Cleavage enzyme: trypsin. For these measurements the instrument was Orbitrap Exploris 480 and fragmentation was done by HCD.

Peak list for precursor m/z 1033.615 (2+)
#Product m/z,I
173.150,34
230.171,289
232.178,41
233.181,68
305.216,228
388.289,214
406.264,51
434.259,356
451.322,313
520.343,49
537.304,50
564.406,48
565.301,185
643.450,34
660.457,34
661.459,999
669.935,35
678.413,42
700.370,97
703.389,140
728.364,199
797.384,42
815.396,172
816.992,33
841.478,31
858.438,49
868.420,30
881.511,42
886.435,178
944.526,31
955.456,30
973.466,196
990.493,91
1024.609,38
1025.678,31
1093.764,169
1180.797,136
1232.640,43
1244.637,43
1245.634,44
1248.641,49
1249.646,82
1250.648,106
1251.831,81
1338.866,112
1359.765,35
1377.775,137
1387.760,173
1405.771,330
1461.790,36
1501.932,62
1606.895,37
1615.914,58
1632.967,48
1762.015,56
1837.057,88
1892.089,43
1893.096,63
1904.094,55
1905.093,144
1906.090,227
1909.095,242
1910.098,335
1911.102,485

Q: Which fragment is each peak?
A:
| m/z | ion |
|---|---|
| 451.322 | y1 +K[TMTpro] |
| 564.406 | y2 +L |
| 661.459 | y3 +P |
| 1093.764 | y4 +K[TMTpro] |
| 1180.797 | y5 +S |
| 1251.831 | y6 +A |
| 1338.866 | y7 +S |
| 669.935 | y7^2 |
| 1501.932 | y8 +Y |
| 1632.967 | y9 +M |
| 816.992 | y9^2 |
| 434.259 | b1 +[TMTpro]-E |
| 565.301 | b2 +M |
| 728.364 | b3 +Y |
| 815.396 | b4 +S |
| 886.435 | b5 +A |
| 973.466 | b6 +S |
| 1405.771 | b7 +K[TMTpro] |
| 703.389 | b7^2 |
| 1615.914 | b9 +PL |
| 643.450 | y3-H2O |
| 797.384 | b4-H2O |
| 868.420 | b5-H2O |
| 955.456 | b6-H2O |
| 1387.760 | b7-H2O |
| 406.264 | a1 |
| 537.304 | a2 |
| 700.370 | a3 |
| 858.438 | a5 |
| 1377.775 | a7 |
| 1024.609 | precursor-H2O^2 |
| 520.343 | int(SK[TMTpro]) |
| 678.413 | int(SASK[TMTpro]) |
| 305.216 | cleaved tag |

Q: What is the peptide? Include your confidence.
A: [TMTpro]-EMYSASK[TMTpro]PLK[TMTpro]
ID confidence: 0.99